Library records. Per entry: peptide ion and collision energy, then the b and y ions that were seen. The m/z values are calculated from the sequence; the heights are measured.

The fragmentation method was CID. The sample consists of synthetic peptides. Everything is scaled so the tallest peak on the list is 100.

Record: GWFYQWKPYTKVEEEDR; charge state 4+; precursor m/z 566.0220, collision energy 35
175.119 3 y1
210.098 1 y3^2+
244.108 67 b2
290.146 3 y2
302.151 2 y7^3+
339.140 2 y5^2+
388.675 2 y6^2+
390.188 2 y9^3+
391.176 16 b3
419.188 4 y3
422.538 14 y10^3+
452.722 3 y7^2+
465.237 8 y11^3+
498.740 15 b7^2+
503.246 4 y8^2+
527.263 16 y12^3+
547.266 21 b8^2+
548.231 33 y4
554.240 45 b4
569.949 1 y13^3+
584.778 2 y9^2+
628.798 16 b9^2+
633.304 100 y10^2+
657.981 5 b15^3+
677.274 8 y5
679.322 19 b10^2+
682.298 8 b5
696.323 6 b16^3+
697.352 5 y11^2+
735.353 18 y16^3+
743.369 12 b11^2+
776.342 5 y6
790.391 6 y12^2+
792.904 14 b12^2+
854.420 2 y13^2+
857.425 1 b13^2+
868.378 8 b6
904.437 1 y7
935.952 1 y14^2+
986.467 1 b15^2+
996.473 2 b7
1005.485 1 y8
1043.981 1 b16^2+
1093.525 1 b8
1265.601 1 y10

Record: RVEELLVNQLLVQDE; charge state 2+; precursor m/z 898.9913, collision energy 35
256.177 1 b2
263.087 1 y2
385.219 3 b3
391.146 24 y3
420.253 1 b7^2+
477.274 1 b8^2+
490.214 22 y4
514.262 6 b4
541.304 6 b9^2+
597.846 24 b10^2+
603.298 16 y5
627.346 17 b5
654.388 31 b11^2+
703.922 25 b12^2+
716.383 13 y6
740.430 37 b6
767.951 18 b13^2+
825.465 11 b14^2+
839.499 100 b7
844.441 9 y7
953.541 17 b8
958.484 51 y8
1057.552 18 y9
1081.600 26 b9
1170.636 10 y10
1194.684 50 b10
1283.721 3 y11
1307.768 69 b11
1406.837 99 b12
1412.763 2 y12
1534.895 2 b13
1541.806 1 y13

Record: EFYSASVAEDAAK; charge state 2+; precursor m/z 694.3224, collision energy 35
218.150 2 y2
277.118 7 b2
289.187 3 y3
352.185 1 y7^2+
395.701 1 y8^2+
404.214 15 y4
431.219 1 y9^2+
440.182 4 b3
474.735 1 y10^2+
527.214 3 b4
533.257 26 y5
556.267 11 y11^2+
598.251 9 b5
604.294 100 y6
629.801 2 y12^2+
685.283 31 b6
703.362 27 y7
784.351 6 b7
790.394 89 y8
855.388 4 b8
861.431 30 y9
948.463 40 y10
984.431 3 b9
1099.458 1 b10
1111.527 22 y11
1170.495 2 b11
1241.532 3 b12
1258.595 1 y12

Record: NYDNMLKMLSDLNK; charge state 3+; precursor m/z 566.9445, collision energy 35
187.624 1 y3^2+
245.137 1 y4^2+
261.156 2 y2
278.114 7 b2
288.653 1 y5^2+
345.195 2 y6^2+
374.240 4 y3
393.140 1 b3
440.205 1 b7^2+
474.763 4 y8^2+
489.267 6 y4
505.725 2 b8^2+
507.183 1 b4
531.305 5 y9^2+
562.267 1 b9^2+
576.299 24 y5
596.825 2 y10^2+
605.783 1 b10^2+
638.224 1 b5
653.846 9 y11^2+
663.297 2 b11^2+
689.383 6 y6
711.360 100 y12^2+
751.308 2 b6
776.860 2 b13^2+
792.892 14 y13^2+
820.423 5 y7
879.403 3 b7
948.518 1 y8
1010.443 3 b8
1061.602 1 y9
1123.527 1 b9
1306.686 1 y11
1325.586 1 b11

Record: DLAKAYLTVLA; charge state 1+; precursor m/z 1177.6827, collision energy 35
403.255 1 y4
428.250 1 b4
499.287 3 b5
516.339 1 y5
662.351 7 b6
679.403 1 y6
750.440 1 y7
775.435 28 b7
876.483 14 b8
878.535 3 y8
949.572 2 y9
975.551 99 b9
1062.656 8 y10
1088.635 100 b10